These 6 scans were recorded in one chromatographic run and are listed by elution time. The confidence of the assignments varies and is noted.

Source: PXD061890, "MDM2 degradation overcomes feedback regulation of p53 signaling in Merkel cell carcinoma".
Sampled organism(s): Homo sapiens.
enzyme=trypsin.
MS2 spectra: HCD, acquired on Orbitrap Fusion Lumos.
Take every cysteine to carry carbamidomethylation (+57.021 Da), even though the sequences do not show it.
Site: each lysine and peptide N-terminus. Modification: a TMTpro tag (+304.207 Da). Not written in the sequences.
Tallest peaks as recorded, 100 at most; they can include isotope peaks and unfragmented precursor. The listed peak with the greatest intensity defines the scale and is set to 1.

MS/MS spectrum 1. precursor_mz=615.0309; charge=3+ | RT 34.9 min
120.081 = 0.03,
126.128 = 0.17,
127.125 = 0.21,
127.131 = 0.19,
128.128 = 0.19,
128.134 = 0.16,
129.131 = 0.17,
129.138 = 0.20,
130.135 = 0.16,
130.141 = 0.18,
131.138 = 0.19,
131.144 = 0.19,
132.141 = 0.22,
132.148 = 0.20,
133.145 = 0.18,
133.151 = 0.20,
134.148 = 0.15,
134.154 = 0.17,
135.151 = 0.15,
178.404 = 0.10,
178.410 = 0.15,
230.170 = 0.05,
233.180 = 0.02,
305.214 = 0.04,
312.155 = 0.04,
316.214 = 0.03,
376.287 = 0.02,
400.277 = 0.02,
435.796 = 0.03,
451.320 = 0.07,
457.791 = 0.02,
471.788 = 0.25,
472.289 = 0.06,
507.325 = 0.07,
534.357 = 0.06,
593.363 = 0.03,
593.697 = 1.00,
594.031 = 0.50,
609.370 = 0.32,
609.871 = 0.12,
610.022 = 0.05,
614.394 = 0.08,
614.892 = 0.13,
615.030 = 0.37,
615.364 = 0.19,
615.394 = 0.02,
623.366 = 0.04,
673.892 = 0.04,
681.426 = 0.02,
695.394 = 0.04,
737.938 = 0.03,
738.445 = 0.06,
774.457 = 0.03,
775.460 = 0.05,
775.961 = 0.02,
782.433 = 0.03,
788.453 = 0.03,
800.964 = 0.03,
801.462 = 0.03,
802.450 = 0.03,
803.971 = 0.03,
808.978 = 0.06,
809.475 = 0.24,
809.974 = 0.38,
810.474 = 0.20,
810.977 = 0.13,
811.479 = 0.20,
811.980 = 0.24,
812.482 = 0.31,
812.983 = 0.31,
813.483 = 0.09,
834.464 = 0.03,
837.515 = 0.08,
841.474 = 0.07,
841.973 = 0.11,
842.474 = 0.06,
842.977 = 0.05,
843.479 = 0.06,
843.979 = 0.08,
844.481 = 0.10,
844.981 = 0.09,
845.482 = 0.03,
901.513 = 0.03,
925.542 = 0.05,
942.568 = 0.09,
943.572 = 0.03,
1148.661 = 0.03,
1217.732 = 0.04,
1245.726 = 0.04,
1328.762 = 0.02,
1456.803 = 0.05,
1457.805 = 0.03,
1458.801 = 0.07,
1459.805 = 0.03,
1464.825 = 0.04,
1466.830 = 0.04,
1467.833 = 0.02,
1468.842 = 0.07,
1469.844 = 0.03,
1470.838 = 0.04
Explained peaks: 593.697 [p-CH4SO+++], 594.031 [p-CH4SO+++ iso1], 615.030 [p+++], 471.788 [b(6)++], 132.141 [tag reporter], 127.125 [tag reporter], 133.151 [tag reporter], 129.138 [tag reporter], 132.148 [tag reporter], 615.364 [p+++ iso1], 128.128 [tag reporter], 127.131 [tag reporter], 131.144 [tag reporter], 131.138 [tag reporter], 133.145 [tag reporter], 130.141 [tag reporter], 134.154 [tag reporter], 126.128 [tag reporter], 129.131 [tag reporter], 128.134 [tag reporter], 130.135 [tag reporter], 134.148 [tag reporter], 135.151 [tag reporter], 942.568 [b(6)], 837.515 [y(5)-CH4SO], 451.320 [y(1)], 472.289 [b(6)++ iso1], 534.357 [y(2)-CH4SO], 738.445 [y(4)-CH4SO], 925.542 [b(6)-NH3], 1217.732 [a(9)], 1464.825 [y(10)-NH3], 305.214 [whole tag], 1245.726 [b(9)], 623.366 [b(9)++], 316.214 [b(3)++], 1148.661 [y(8)-CH4SO], 901.513 [y(5)], 120.081 [Imm-F], 943.572 [b(6) iso1], 802.450 [y(4)], 1328.762 [b(10)-CH4SO], 681.426 [y(3)-CH4SO]
First choice: GLRPVDVGFM[Oxidation]K
Confidence: 75%
Close rivals: none of these (prob. 25%)

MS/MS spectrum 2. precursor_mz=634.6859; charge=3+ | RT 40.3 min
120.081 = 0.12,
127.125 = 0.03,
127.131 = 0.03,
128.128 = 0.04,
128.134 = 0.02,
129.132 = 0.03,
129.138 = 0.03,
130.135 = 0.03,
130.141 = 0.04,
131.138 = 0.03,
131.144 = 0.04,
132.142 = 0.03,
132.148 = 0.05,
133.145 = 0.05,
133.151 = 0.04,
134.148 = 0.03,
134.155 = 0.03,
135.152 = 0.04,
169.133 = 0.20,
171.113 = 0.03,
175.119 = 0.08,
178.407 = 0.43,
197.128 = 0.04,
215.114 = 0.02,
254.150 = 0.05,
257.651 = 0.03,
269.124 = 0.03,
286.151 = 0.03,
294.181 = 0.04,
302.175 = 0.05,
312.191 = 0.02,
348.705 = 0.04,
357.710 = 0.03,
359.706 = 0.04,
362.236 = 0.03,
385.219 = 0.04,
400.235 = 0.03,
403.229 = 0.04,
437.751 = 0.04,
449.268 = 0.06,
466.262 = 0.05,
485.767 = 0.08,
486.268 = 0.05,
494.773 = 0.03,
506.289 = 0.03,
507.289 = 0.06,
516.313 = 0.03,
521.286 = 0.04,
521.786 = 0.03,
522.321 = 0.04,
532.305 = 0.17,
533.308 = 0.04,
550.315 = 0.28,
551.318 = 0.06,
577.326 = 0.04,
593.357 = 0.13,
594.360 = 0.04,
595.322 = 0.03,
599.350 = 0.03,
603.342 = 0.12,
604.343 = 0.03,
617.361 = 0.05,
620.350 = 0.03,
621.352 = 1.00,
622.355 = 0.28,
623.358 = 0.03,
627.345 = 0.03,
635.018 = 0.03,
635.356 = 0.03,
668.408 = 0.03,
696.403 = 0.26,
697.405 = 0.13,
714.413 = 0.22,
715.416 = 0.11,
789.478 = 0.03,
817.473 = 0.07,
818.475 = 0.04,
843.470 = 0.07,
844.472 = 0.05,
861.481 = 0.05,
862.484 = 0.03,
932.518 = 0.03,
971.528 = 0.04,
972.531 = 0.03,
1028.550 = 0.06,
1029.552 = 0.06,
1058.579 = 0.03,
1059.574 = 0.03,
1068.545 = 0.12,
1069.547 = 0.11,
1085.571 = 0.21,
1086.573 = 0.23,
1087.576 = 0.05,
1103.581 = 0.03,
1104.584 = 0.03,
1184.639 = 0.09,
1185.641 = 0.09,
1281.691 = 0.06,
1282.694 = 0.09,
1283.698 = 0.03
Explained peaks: no assignments
First choice: unassigned

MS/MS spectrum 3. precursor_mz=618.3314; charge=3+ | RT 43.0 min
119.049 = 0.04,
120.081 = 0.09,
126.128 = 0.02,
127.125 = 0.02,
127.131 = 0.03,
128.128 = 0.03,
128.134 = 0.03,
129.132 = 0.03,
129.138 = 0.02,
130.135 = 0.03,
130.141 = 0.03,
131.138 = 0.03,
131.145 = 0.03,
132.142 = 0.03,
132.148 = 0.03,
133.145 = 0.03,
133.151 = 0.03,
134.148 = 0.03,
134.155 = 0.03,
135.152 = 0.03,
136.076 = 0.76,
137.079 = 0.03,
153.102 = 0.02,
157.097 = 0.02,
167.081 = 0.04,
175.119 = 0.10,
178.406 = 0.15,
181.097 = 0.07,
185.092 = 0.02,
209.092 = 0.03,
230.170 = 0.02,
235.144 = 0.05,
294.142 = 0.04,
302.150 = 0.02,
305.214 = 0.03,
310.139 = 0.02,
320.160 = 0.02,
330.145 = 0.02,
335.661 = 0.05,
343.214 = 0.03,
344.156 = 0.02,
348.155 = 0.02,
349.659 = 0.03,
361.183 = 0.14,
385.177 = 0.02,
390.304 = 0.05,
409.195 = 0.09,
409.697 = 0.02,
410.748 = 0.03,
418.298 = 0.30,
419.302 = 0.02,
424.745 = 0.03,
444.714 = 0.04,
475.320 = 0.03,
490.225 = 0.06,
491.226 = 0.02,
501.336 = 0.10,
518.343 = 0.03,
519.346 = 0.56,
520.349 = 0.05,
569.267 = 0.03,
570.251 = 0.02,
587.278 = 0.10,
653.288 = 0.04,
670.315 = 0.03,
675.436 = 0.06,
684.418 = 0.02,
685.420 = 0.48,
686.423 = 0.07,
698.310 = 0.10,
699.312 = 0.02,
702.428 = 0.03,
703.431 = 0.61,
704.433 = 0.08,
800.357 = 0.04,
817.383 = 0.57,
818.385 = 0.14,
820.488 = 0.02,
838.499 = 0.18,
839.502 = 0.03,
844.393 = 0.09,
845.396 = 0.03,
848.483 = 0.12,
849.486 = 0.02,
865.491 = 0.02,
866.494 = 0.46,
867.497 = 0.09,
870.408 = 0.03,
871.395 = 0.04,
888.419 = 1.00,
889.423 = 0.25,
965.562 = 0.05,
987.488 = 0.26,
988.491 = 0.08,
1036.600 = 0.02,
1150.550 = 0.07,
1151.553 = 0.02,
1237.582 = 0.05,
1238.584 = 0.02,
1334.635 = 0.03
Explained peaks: 888.419 [y(8)], 136.076 [Imm-Y], 703.431 [b(4)], 817.383 [y(7)], 519.346 [b(2)], 685.420 [b(4)-H2O], 866.494 [b(5)], 418.298 [b(1)], 987.488 [y(9)], 889.423 [y(8) iso1], 838.499 [a(5)], 818.385 [y(7) iso1], 361.183 [y(3)], 848.483 [b(5)-H2O], 175.119 [y(1)], 501.336 [b(2)-H2O], 587.278 [y(5)], 409.195 [y(7)++], 120.081 [Imm-F], 867.497 [b(5) iso1], 704.433 [b(4) iso1], 988.491 [y(9) iso1], 1150.550 [y(10)], 686.423 [b(4)-H2O iso1], 181.097 [y(3)++], 490.225 [y(4)], 675.436 [a(4)], 390.304 [a(1)], 1237.582 [y(11)], 520.349 [b(2) iso1], 335.661 [y(6)++], 965.562 [b(6)], 653.288 [y(6)-NH3], 167.081 [int PS-H2O], 444.714 [y(8)++], 294.142 [y(5)++], 800.357 [y(7)-NH3], 871.395 [y(8)-NH3], 135.152 [tag reporter], 132.148 [tag reporter], 129.132 [tag reporter], 133.145 [tag reporter], 133.151 [tag reporter], 128.134 [tag reporter], 569.267 [y(5)-H2O], 131.145 [tag reporter], 132.142 [tag reporter], 137.079 [Imm-Y iso1], 839.502 [a(5) iso1], 134.155 [tag reporter], 134.148 [tag reporter], 305.214 [whole tag], 670.315 [y(6)], 131.138 [tag reporter], 130.141 [tag reporter], 130.135 [tag reporter], 128.128 [tag reporter], 1334.635 [y(12)], 870.408 [y(8)-H2O], 127.131 [tag reporter], 1151.553 [y(10) iso1], 127.125 [tag reporter], 849.486 [b(5)-H2O iso1], 129.138 [tag reporter], 1036.600 [b(7)], 126.128 [tag reporter], 419.302 [b(1) iso1], 302.150 [int AFT[Dehydrated]], 409.697 [y(7)++ iso1], 330.145 [int PSY-H2O], 1238.584 [y(11) iso1], 344.156 [y(3)-NH3], 570.251 [y(5)-NH3], 185.092 [int PS], 310.139 [int T[Dehydrated]PE], 157.097 [int PS-CO], 348.155 [int PSY], 491.226 [y(4) iso1]
First choice: ITPSYVAFT[Dehydrated]PEGER
Confidence: 90%
Close rivals: none close

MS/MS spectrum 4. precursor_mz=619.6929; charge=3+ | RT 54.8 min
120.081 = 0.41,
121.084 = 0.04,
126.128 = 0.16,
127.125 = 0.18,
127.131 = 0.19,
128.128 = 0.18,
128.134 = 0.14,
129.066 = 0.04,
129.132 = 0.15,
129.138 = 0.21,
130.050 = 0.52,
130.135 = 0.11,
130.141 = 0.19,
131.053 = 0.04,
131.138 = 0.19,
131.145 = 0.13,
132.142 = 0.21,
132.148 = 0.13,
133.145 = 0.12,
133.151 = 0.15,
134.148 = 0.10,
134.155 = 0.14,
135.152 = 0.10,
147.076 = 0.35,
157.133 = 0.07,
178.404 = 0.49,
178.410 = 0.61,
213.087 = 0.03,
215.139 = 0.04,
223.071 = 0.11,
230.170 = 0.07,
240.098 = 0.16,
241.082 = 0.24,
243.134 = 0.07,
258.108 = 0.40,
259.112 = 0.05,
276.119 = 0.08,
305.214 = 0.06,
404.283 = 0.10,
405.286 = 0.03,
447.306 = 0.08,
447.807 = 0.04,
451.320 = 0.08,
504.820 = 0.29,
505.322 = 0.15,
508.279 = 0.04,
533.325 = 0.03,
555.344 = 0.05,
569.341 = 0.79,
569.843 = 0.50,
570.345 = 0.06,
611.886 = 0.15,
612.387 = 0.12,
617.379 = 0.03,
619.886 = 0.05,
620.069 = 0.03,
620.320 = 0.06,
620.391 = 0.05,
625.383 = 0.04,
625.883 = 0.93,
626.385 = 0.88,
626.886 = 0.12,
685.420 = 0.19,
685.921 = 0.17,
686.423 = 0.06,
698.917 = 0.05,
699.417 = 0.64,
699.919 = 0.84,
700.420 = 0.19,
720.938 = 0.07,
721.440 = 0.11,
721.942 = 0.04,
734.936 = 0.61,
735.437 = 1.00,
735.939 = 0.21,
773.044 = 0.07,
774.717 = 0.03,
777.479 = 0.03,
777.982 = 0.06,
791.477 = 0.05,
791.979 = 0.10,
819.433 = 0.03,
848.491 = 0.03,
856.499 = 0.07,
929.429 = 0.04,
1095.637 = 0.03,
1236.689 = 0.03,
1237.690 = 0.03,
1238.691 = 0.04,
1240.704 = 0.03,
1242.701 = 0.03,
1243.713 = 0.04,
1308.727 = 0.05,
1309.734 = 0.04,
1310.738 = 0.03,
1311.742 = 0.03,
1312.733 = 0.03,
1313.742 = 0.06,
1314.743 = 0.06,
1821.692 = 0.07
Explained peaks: 735.437 [b(8)++ iso1], 625.883 [b(6)++], 626.385 [b(6)++ iso1], 699.919 [b(7)++ iso1], 569.341 [b(5)++], 699.417 [b(7)++], 734.936 [b(8)++], 569.843 [b(5)++ iso1], 120.081 [Imm-F], 258.108 [y(2)-H2O], 147.076 [y(1)], 504.820 [b(4)++], 735.939 [b(8)++ iso2], 132.142 [tag reporter], 129.138 [tag reporter], 130.141 [tag reporter], 700.420 [b(7)++ iso2], 127.131 [tag reporter], 131.138 [tag reporter], 128.128 [tag reporter], 127.125 [tag reporter], 126.128 [tag reporter], 133.151 [tag reporter], 129.132 [tag reporter], 505.322 [b(4)++ iso1], 134.155 [tag reporter], 128.134 [tag reporter], 131.145 [tag reporter], 132.148 [tag reporter], 133.145 [tag reporter], 626.886 [b(6)++ iso2], 130.135 [tag reporter], 134.148 [tag reporter], 404.283 [b(1)], 135.152 [tag reporter], 447.306 [b(3)++], 276.119 [y(2)], 243.134 [int EL], 305.214 [whole tag], 570.345 [b(5)++ iso2], 791.477 [b(9)++], 259.112 [y(2)-H2O iso1], 215.139 [int EL-CO], 121.084 [Imm-F iso1], 447.807 [b(3)++ iso1], 129.066 [y(1)-H2O], 405.286 [b(1) iso1]
First choice: VGKDELFALEQ
Confidence: 99%
Close rivals: none close

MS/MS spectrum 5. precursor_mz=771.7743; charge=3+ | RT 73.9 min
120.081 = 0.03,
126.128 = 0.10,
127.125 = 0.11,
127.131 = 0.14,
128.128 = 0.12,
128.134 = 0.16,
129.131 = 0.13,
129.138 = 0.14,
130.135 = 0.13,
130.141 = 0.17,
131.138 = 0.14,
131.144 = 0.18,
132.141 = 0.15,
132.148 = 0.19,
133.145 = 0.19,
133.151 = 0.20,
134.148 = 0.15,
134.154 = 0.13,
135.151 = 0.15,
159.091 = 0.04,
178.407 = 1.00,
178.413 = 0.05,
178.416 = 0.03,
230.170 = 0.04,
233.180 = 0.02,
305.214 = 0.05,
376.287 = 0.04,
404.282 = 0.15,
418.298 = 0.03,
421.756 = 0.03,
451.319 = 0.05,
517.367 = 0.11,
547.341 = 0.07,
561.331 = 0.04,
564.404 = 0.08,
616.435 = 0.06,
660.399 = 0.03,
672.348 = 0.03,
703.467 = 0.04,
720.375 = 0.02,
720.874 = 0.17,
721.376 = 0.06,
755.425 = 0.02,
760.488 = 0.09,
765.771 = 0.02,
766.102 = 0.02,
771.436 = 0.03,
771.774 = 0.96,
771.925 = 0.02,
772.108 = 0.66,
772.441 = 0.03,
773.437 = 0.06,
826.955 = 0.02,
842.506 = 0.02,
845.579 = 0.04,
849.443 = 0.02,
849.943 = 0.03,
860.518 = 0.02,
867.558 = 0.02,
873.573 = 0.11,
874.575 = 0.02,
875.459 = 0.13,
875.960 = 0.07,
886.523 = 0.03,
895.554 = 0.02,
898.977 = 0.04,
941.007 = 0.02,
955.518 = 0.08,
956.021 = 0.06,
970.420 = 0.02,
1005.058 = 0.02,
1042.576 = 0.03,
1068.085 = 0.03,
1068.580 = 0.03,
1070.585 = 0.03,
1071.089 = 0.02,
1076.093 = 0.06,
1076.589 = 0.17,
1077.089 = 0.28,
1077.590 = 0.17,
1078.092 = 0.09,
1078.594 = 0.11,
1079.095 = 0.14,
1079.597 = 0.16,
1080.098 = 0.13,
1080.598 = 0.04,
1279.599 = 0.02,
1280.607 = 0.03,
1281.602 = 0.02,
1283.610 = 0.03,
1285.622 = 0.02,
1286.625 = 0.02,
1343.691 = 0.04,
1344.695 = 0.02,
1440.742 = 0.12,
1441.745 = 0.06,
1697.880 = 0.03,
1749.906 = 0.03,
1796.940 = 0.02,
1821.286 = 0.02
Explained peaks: 771.774 [p+++], 772.108 [p+++ iso1], 133.151 [tag reporter], 133.145 [tag reporter], 132.148 [tag reporter], 131.144 [tag reporter], 130.141 [tag reporter], 720.874 [y(10)++], 128.134 [tag reporter], 132.141 [tag reporter], 135.151 [tag reporter], 404.282 [b(1)], 134.148 [tag reporter], 129.138 [tag reporter], 131.138 [tag reporter], 127.131 [tag reporter], 129.131 [tag reporter], 130.135 [tag reporter], 134.154 [tag reporter], 1440.742 [y(10)], 128.128 [tag reporter], 127.125 [tag reporter], 873.573 [b(6)], 517.367 [b(2)], 126.128 [tag reporter], 760.488 [b(5)], 564.404 [y(2)], 955.518 [y(15)++], 956.021 [y(15)++ iso1], 616.435 [b(3)], 1441.745 [y(10) iso1], 721.376 [y(10)++ iso1], 451.319 [y(1)], 305.214 [whole tag], 1343.691 [y(9)], 845.579 [a(6)], 376.287 [a(1)], 159.091 [Imm-W], 898.977 [y(14)++], 703.467 [b(4)], 1697.880 [y(13)], 849.943 [y(13)++ iso1], 1749.906 [b(14)], 672.348 [y(9)++], 772.441 [p+++ iso2], 766.102 [p-H2O+++ iso1], 765.771 [p-H2O+++], 849.443 [y(13)++], 874.575 [b(6) iso1], 1344.695 [y(9) iso1], 1796.940 [y(14)]
First choice: VLVSGLPPSGSWQDLK plus a sodium ion in place of a proton (+21.982 Da), site not determined
Confidence: 90%
Close rivals: none close

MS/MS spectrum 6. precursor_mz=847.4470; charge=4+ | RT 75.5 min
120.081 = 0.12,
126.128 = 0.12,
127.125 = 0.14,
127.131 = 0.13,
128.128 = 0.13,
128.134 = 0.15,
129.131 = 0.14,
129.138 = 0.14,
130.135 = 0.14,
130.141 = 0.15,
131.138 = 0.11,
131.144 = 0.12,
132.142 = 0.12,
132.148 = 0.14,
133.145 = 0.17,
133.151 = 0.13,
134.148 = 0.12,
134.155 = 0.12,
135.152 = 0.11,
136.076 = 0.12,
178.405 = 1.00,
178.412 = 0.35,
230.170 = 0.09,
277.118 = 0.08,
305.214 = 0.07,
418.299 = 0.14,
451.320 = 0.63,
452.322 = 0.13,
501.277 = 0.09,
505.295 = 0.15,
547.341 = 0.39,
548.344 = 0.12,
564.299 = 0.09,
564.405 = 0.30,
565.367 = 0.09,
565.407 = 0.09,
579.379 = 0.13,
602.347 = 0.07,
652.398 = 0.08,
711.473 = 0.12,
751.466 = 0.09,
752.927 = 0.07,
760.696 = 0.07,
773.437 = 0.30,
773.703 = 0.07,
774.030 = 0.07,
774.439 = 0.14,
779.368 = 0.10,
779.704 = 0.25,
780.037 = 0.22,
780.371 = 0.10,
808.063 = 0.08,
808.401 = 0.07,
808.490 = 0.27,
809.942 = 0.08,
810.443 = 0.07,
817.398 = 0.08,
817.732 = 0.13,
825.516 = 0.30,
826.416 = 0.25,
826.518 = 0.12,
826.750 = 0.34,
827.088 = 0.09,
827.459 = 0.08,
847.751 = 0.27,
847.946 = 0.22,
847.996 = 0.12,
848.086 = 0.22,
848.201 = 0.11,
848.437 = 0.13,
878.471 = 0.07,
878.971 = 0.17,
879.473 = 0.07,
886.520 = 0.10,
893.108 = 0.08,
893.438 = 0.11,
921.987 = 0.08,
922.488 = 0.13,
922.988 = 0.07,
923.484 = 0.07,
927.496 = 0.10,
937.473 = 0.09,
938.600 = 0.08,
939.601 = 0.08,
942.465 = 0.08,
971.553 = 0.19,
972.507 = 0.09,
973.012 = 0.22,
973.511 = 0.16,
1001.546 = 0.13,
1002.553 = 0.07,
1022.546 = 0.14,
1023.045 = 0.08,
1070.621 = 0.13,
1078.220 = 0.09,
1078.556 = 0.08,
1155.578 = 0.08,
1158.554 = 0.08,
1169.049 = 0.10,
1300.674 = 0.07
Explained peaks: 451.320 [y(1)], 547.341 [b(2)], 773.437 [b(4)], 564.405 [y(2)], 825.516 [y(4)], 808.490 [y(4)-NH3], 133.145 [tag reporter], 130.141 [tag reporter], 128.134 [tag reporter], 774.439 [b(4) iso1], 130.135 [tag reporter], 132.148 [tag reporter], 129.138 [tag reporter], 129.131 [tag reporter], 127.125 [tag reporter], 418.299 [b(1)], 1001.546 [b(6)], 128.128 [tag reporter], 133.151 [tag reporter], 452.322 [y(1) iso1], 127.131 [tag reporter], 922.488 [y(14)++ iso1], 548.344 [b(2) iso1], 826.518 [y(4) iso1], 711.473 [y(3)], 131.144 [tag reporter], 126.128 [tag reporter], 132.142 [tag reporter], 134.155 [tag reporter], 120.081 [Imm-F], 134.148 [tag reporter], 135.152 [tag reporter], 131.138 [tag reporter], 886.520 [b(5)], 972.507 [y(15)++], 565.407 [y(2) iso1], 809.942 [y(12)++], 939.601 [y(5) iso1], 938.600 [y(5)], 921.987 [y(14)++], 810.443 [y(12)++ iso1], 305.214 [whole tag], 878.471 [y(13)++], 1002.553 [b(6) iso1], 922.988 [y(14)++ iso2], 923.484 [y(14)++ iso3]
First choice: IEPELDGSAQVTSHDASTNGLINFIK plus a sodium ion in place of a proton (+21.982 Da), site not determined
Confidence: 90%
Close rivals: none close